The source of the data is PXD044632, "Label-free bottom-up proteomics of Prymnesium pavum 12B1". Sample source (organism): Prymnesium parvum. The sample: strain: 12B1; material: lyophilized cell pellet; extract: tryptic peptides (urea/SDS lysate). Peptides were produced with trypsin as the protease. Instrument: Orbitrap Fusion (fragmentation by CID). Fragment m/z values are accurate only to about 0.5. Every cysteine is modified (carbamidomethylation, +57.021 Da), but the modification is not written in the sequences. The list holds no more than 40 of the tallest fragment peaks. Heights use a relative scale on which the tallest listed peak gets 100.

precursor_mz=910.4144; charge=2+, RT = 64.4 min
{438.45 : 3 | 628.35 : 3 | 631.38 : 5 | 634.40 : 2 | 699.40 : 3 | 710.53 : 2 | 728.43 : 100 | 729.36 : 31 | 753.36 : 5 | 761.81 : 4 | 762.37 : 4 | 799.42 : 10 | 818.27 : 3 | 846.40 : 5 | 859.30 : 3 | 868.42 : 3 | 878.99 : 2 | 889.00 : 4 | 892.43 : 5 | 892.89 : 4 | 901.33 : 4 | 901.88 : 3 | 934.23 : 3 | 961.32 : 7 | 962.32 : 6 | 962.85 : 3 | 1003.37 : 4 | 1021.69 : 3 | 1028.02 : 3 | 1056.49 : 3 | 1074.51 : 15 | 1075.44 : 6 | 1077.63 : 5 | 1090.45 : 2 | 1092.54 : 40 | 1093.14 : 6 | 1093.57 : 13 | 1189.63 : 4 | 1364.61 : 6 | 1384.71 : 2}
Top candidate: LAISAGDDDYAPPGGGESK
ID confidence: 99%
Modifications: none
Formula: C77H118N20O31
Precursor mass error: -7.1 ppm
Bond coverage: 6 of 18
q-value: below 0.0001
Protein: Phosphoglycerate mutase (2,3-diphosphoglycerate-dependent) (AB1Y20_021332, A0AB34JLS1)
Protein's organism: Prymnesium parvum
Measured neutral mass: 1818.814 Da
Identified fragments: 631.38 is y7 | 728.43 is y8 | 799.42 is y9 | 1077.63 is y11 | 1364.61 is y14 | 628.35 is b7 | 1092.54 is b11 | 1189.63 is b12 | 438.45 is b5-H2O | 1074.51 is b11-H2O | 729.36 is y8 13C | 1075.44 is b11-H2O 13C